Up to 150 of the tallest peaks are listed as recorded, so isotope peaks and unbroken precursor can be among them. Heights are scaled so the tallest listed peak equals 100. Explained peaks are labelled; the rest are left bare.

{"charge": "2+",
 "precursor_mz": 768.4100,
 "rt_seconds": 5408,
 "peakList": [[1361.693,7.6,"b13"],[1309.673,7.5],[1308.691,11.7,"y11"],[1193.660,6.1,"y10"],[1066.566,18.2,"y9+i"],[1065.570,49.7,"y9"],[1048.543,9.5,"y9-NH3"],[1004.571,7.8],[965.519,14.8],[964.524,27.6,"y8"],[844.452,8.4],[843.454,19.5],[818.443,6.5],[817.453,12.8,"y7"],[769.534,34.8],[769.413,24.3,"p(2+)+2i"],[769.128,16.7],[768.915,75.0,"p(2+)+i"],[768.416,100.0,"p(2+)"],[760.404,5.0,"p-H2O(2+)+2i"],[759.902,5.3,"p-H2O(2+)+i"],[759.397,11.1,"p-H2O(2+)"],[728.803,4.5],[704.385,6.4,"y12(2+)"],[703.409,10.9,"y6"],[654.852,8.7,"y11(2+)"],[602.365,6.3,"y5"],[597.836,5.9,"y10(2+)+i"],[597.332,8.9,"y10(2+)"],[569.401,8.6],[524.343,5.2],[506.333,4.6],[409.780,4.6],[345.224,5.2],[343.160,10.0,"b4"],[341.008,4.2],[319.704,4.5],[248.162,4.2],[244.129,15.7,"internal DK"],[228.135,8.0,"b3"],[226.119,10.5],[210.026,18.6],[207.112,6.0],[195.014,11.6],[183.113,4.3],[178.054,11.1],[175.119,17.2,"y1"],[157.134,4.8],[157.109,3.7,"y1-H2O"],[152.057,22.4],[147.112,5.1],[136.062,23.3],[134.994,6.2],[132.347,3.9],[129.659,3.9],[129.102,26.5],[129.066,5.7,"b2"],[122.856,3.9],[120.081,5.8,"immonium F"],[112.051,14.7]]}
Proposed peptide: GAVDKTFNTSQLVR
Posterior probability: 99%
Precursor mass error: -3.2 ppm; Intensity explained: 59%; Cleavages seen: 9 of 13; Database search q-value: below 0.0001; Protein match: Type I restriction enzyme SauMu50ORF195P endonuclease subunit (hsdR, Q99X26); Order not shown by the fragments: G1-A2, S10-V13

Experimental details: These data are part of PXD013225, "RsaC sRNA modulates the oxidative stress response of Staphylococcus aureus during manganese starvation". The sample derives from Staphylococcus aureus. Experimental condition: material: cytoplasmic proteins; method: label-free nanoLC-MS/MS. Protease used: trypsin.